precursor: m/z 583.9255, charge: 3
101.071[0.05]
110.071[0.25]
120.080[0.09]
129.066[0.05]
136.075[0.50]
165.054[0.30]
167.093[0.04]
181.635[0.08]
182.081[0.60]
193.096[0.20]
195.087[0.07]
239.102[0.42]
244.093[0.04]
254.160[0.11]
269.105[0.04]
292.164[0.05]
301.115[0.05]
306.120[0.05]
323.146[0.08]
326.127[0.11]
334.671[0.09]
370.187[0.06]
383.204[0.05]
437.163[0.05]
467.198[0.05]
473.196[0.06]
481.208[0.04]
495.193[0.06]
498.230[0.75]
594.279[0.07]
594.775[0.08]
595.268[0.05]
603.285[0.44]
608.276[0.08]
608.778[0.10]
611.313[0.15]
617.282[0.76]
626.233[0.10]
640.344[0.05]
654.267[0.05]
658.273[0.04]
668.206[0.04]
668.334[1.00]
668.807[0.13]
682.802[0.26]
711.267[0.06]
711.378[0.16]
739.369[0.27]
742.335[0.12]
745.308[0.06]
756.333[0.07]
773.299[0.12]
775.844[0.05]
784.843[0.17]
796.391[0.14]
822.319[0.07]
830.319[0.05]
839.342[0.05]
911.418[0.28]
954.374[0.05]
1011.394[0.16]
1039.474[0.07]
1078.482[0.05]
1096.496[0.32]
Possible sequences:
1. RPEDIGAGDQGHMFGY [99%]
Molecular formula: C75H108N22O25S
Precursor error: -1.7 ppm
Matched intensity: 79%
Bond coverage: 14 of 15
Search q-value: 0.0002
Precursor neutral mass: 1748.755 Da
Termini: one end was not made by the enzyme
Residues whose order the peaks leave open: R1-P2
Peak assignments:
101.071[0.05] (Q immonium)
110.071[0.25] (H immonium)
120.080[0.09] (F immonium)
129.066[0.05] (internal GA)
136.075[0.50] (Y immonium)
165.054[0.30] (unknown)
167.093[0.04] (internal GH-CO)
181.635[0.08] (unknown)
182.081[0.60] (y1+)
193.096[0.20] (unknown)
195.087[0.07] (internal GH)
239.102[0.42] (y2+)
244.093[0.04] (internal DQ)
254.160[0.11] (b2+)
269.105[0.04] (internal HM)
292.164[0.05] (unknown)
301.115[0.05] (internal GDQ)
306.120[0.05] (unknown)
323.146[0.08] (internal QGH)
326.127[0.11] (internal GHM)
334.671[0.09] (b6++)
370.187[0.06] (b7++)
383.204[0.05] (b3+)
437.163[0.05] (unknown)
467.198[0.05] (unknown)
473.196[0.06] (internal GHMF)
481.208[0.04] (b4-NH3+)
495.193[0.06] (unknown)
498.230[0.75] (b4+)
594.279[0.07] (b5-NH3+)
594.775[0.08] (unknown)
595.268[0.05] (unknown)
603.285[0.44] (unknown)
608.276[0.08] (b12-H2O++)
608.778[0.10] (b12-H2O++ iso1)
611.313[0.15] (b5+)
617.282[0.76] (b12++)
626.233[0.10] (unknown)
640.344[0.05] (unknown)
654.267[0.05] (y5+)
658.273[0.04] (unknown)
668.206[0.04] (unknown)
668.334[1.00] (b6+)
668.807[0.13] (unknown)
682.802[0.26] (b13++)
711.267[0.06] (unknown)
711.378[0.16] (a7+)
739.369[0.27] (b7+)
742.335[0.12] (unknown)
745.308[0.06] (unknown)
756.333[0.07] (b14++)
773.299[0.12] (unknown)
775.844[0.05] (b15-H2O++)
784.843[0.17] (b15++)
796.391[0.14] (b8+)
822.319[0.07] (y7-NH3+)
830.319[0.05] (unknown)
839.342[0.05] (y7+)
911.418[0.28] (b9+)
954.374[0.05] (y8+)
1011.394[0.16] (y9+)
1039.474[0.07] (b10+)
1078.482[0.05] (b11-H2O+)
1096.496[0.32] (b11+)

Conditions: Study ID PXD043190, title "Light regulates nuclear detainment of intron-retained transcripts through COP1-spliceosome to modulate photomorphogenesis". The specimen is from Arabidopsis thaliana. Conditions of this sample: genotype: DCS2 overexpression (YFP tag); treatment: immunoprecipitation bait DCS2 (YFP tag). The digesting enzyme was trypsin. Spectra from Orbitrap Fusion, fragmentation method HCD.